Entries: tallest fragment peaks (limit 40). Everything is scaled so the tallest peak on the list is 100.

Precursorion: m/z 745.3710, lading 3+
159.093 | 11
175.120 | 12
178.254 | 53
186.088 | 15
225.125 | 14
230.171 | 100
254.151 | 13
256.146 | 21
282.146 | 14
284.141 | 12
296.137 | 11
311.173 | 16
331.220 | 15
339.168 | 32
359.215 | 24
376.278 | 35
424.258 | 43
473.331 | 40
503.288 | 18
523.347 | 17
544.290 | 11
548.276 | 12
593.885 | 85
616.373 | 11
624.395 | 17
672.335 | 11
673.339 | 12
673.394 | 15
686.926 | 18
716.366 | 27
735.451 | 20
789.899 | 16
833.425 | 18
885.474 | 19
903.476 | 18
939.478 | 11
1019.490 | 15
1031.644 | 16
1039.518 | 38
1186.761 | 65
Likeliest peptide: (tmt)-LC(cam)IGC(cam)GEC(cam)AVTC(cam)TFK(tmt)
Estimated confidence: high
Modified residues: a TMT 6/10/11-plex tag on the N-terminus, carbamidomethylation on C2, carbamidomethylation on C5, carbamidomethylation on C8, carbamidomethylation on C12 and a TMT 6/10/11-plex tag on K15
Error: +6.4 ppm
Bond coverage: 9 of 14
Organism: Desulfitobacterium hafniense
Marked peaks:
159.093 | 11 (?)
175.120 | 12 (?)
178.254 | 53 (?)
186.088 | 15 (?)
225.125 | 14 (?)
230.171 | 100 (cleaved tag)
254.151 | 13 (?)
256.146 | 21 (?)
282.146 | 14 (?)
284.141 | 12 (?)
296.137 | 11 (?)
311.173 | 16 (?)
331.220 | 15 (?)
339.168 | 32 (?)
359.215 | 24 (?)
376.278 | 35 (y1)
424.258 | 43 (?)
473.331 | 40 (?)
503.288 | 18 (b2)
523.347 | 17 (y2)
544.290 | 11 (?)
548.276 | 12 (?)
593.885 | 85 (?)
616.373 | 11 (b3)
624.395 | 17 (y3)
672.335 | 11 (?)
673.339 | 12 (?)
673.394 | 15 (b4)
686.926 | 18 (?)
716.366 | 27 (?)
735.451 | 20 (?)
789.899 | 16 (?)
833.425 | 18 (b5)
885.474 | 19 (y5)
903.476 | 18 (?)
939.478 | 11 (?)
1019.490 | 15 (b7)
1031.644 | 16 (?)
1039.518 | 38 (?)
1186.761 | 65 (?)

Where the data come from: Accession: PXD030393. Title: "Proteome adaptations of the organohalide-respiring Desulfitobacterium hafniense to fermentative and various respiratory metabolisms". The sample material stems from Desulfitobacterium hafniense DCB-2. Sample conditions: strain: DCB-2; material: cells; extract: OFF-Gel peptide fraction; fraction: 07. Proteins were cut into peptides with trypsin. Precursors were fragmented using HCD; instrument: Orbitrap Fusion Lumos.